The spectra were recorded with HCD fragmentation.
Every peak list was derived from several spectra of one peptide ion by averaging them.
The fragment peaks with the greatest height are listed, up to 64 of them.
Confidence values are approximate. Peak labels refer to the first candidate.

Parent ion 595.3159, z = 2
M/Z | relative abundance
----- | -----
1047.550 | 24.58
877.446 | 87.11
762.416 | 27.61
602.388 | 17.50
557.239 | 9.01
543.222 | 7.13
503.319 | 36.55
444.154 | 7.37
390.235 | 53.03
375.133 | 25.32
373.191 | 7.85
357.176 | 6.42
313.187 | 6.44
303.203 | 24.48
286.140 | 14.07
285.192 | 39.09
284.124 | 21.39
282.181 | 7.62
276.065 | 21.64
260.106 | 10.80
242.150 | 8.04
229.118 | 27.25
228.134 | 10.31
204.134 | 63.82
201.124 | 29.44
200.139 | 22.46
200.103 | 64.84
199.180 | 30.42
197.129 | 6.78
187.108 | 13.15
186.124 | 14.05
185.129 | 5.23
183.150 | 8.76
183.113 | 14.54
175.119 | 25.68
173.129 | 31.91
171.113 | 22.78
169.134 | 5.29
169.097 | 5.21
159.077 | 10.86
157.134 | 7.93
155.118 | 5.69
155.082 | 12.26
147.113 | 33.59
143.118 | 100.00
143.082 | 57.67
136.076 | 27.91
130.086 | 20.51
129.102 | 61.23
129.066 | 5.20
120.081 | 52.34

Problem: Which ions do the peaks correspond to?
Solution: 147.113 y1; 204.134 y2; 303.203 y3; 390.235 y4; 503.319 y5; 602.388 y6; 762.416 y7; 877.446 y8; 1047.550 y10; 143.082 b2; 200.103 b3; 313.187 b4; 129.102 y1-H2O; 130.086 y1-NH3; 186.124 y2-H2O; 187.108 y2-NH3; 285.192 y3-H2O; 129.066 int. AG; 143.118 int. GI-CO; 171.113 int. GI; 173.129 int. LS-CO; 183.113 int. LS-H2O; 201.124 int. LS; 229.118 int. ID; 242.150 int. AGI; 260.106 int. C(cam)V; 276.065 int. DC(cam); 286.140 int. GID; 357.176 int. AGID; 373.191 int. C(cam)VL; 375.133 int. DC(cam)V

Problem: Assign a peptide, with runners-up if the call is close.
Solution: AAGIDC(cam)VLSVGK 99%

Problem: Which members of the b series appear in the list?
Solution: b2, b3 and b4.

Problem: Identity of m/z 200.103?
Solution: Assignment for m/z 200.103: b3, i.e. the first 3 residues (AAG), charge 1+.